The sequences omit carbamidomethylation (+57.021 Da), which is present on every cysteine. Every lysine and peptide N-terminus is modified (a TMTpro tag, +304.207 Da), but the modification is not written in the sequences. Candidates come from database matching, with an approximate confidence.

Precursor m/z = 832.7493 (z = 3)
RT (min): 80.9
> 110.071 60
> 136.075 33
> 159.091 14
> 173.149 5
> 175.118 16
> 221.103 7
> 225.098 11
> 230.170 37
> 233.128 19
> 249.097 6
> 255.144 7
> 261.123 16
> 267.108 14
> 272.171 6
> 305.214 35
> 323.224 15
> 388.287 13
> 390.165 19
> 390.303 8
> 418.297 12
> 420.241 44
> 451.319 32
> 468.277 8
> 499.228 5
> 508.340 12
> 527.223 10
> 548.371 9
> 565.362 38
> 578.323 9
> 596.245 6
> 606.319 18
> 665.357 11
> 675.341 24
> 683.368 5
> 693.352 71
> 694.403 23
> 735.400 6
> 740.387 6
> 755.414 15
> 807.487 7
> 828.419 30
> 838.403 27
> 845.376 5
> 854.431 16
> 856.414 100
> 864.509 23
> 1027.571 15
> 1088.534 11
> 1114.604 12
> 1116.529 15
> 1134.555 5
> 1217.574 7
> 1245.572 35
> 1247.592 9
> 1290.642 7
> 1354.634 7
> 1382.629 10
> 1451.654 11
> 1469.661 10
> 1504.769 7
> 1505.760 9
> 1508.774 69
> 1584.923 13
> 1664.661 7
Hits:
  DWSYPYEHSYGLEGGK - high
Theoretical neutral mass: 2495.2254 Da
Error: +0.3 ppm
Matched intensity: 72%
Observed mass: 2495.226 Da
Residues the ladder does not order: P5-Y6
Peak identities:
m/z 110.07: imm(H)
m/z 136.08: imm(Y)
m/z 159.09: imm(W)
m/z 225.10: HS internal
m/z 233.13: YP-CO internal
m/z 249.10: EH-H2O internal
m/z 261.12: YP internal
m/z 267.11: EH internal
m/z 305.21: intact tag
m/z 390.17: PYE internal
m/z 420.24: b1
m/z 451.32: y1
m/z 508.34: y2
m/z 527.22: PYEH internal
m/z 565.36: y3
m/z 578.32: a2
m/z 606.32: b2
m/z 665.36: a3
m/z 675.34: b3-H2O
m/z 693.35: b3
m/z 694.40: y4
m/z 807.49: y5
m/z 828.42: a4
m/z 838.40: b4-H2O
m/z 845.38: b11++
m/z 856.41: b4
m/z 864.51: y6
m/z 1027.57: y7
m/z 1088.53: a6
m/z 1114.60: y8
m/z 1116.53: b6
m/z 1217.57: a7
m/z 1245.57: b7
m/z 1354.63: a8
m/z 1382.63: b8
m/z 1451.65: b9-H2O
m/z 1469.66: b9

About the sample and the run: The biological material was derived from Mus musculus. The proteins underwent trypsin digestion. The mass spectrometer was Orbitrap Fusion Lumos.